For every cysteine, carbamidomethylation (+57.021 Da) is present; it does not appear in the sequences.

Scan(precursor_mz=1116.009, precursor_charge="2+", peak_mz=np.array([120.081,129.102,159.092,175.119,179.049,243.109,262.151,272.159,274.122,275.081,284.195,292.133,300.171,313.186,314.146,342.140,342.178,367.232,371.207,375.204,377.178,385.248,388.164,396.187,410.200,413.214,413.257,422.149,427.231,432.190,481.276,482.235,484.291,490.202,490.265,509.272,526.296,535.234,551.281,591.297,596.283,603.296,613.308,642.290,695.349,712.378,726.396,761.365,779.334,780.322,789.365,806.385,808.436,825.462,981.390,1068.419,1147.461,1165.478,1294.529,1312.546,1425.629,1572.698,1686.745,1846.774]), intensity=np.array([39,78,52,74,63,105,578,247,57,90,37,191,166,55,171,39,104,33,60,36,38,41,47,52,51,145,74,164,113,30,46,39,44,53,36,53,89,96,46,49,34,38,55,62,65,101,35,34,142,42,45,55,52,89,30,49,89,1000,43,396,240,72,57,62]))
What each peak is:
m/z 175.119: y1
m/z 262.151: y2
m/z 377.178: y3
m/z 490.265: y4
m/z 779.334: y6
m/z 981.390: y8
m/z 1068.419: y9
m/z 1165.478: y10
m/z 1312.546: y11
m/z 1425.629: y12
m/z 1572.698: y13
m/z 1686.745: y14
m/z 1846.774: y15
m/z 272.159: b3
m/z 385.248: b4
m/z 806.385: b7
m/z 1147.461: y10-H2O
m/z 1294.529: y11-H2O
m/z 367.232: b4-H2O
m/z 642.290: b6-NH3
m/z 789.365: b7-NH3
m/z 274.122: int(IC)
m/z 275.081: int(CN)
m/z 284.195: int(GII)
m/z 375.204: int(NFL)
m/z 388.164: int(ICN)
m/z 422.149: int(CNF)
m/z 535.234: int(ICNF)
m/z 120.081: F immonium
Candidates: {"TGIICNFLFPSSDCELDSR": "confident, 99%"}
PTMs: only the fixed ones | Formula: C95H147N25O33S2 | Bonds covered: 14 of 18 | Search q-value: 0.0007 | Neutral mass: 2230.003 Da | Residues the ladder does not order: T1-I3, S12-D13, C14-E15

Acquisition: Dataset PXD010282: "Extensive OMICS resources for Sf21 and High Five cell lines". Organisms in this study: Spodoptera frugiperda and Trichoplusia ni. Sample conditions: strain: Sf21; material: cells; extract: tryptic peptides, high pH reversed-phase prefractionated; method: MaxQuant Andromeda peak list, HCD FTMS. Digest: trypsin. Fragment m/z values are singly charged equivalents where a charge could be assigned, and as recorded otherwise.